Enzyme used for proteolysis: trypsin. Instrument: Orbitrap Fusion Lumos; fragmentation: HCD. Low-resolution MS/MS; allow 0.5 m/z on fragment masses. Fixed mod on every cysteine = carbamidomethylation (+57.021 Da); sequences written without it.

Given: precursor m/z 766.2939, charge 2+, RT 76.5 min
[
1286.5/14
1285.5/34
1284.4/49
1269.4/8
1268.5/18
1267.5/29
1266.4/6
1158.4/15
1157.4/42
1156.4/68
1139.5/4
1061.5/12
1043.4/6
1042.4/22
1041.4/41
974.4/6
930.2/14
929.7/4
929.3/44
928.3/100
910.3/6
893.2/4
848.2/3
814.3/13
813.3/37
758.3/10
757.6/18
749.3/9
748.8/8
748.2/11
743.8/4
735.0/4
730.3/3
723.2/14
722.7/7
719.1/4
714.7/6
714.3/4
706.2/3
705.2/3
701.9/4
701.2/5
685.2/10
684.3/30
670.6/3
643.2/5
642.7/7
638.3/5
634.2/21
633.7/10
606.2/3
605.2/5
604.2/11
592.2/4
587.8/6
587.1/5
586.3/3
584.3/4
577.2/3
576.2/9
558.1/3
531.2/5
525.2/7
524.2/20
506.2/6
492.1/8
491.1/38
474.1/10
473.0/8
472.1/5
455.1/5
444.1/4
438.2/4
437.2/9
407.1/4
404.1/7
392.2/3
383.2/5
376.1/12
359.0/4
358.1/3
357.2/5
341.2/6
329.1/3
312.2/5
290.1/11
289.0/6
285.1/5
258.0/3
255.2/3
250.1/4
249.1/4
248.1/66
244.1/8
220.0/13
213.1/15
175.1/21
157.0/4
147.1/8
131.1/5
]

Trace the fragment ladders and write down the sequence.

The 2+ precursor at m/z 766.2939 corresponds to a neutral mass of 1530.573 Da.

y ladder as read from the C-terminus, with water plus a proton (19.018) as the base:
y1 175.1: +156.1 = R
y2 290.1: +115.0 = D
y3 437.2: +147.1 = F
y4 524.2: +87.0 = S
y5 684.3: +160.1 = C(+57.02)
y6 813.3: +129.0 = E
y7 928.3: +115.0 = D
y8 1041.4: +113.1 = L/I
y9 1156.4: +115.0 = D
y10 1284.4: +128.0 = K/Q
Remainder from the last y ion to MH+: 247.2 = a gap that fits C(+57.02) + S (order open)

Start at 1.007 (a proton) and follow the b series from the N-terminus:
b2 248.1: +247.1 = a gap that fits C(+57.02) + S (order open)
b3 376.1: +128.0 = K/Q
b4 491.1: +115.0 = D
b5 604.2: +113.1 = L/I

These steps get as far as (247.1 Da)(K/Q)DLDECSFDR, leaving the gaps open. Any L could be I.

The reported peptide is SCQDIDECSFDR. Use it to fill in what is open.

247.1: SC(cam), 247.063 by calculation
The whole peptide comes to 1530.572 Da, against 1530.573 measured.

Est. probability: 0.99
Marked peaks: 157.0 y1-H2O | 175.1 y1 | 220.0 a2 | 248.1 b2 | 290.1 y2 | 359.0 b3-NH3 | 376.1 b3 | 407.1 y6(2+) | 437.2 y3 | 473.0 b4-H2O | 474.1 b4-NH3 | 491.1 b4 | 492.1 b4 M+1 | 506.2 y4-H2O | 524.2 y4 | 525.2 y4 M+1 | 576.2 a5 | 586.3 b5-H2O | 587.1 b5-NH3 | 604.2 b5 | 605.2 b5 M+1 | 684.3 y5 | 685.2 y5 M+1 | 701.2 b6-H2O | 722.7 y11(2+) | 757.6 precursor-H2O(2+) | 813.3 y6 | 814.3 y6 M+1 | 910.3 y7-H2O | 928.3 y7 | 929.3 y7 M+1 | 1041.4 y8 | 1042.4 y8 M+1 | 1139.5 y9-NH3 | 1156.4 y9 | 1157.4 y9 M+1 | 1266.4 y10-H2O | 1267.5 y10-NH3 | 1268.5 y10-NH3 M+1 | 1284.4 y10 | 1285.5 y10 M+1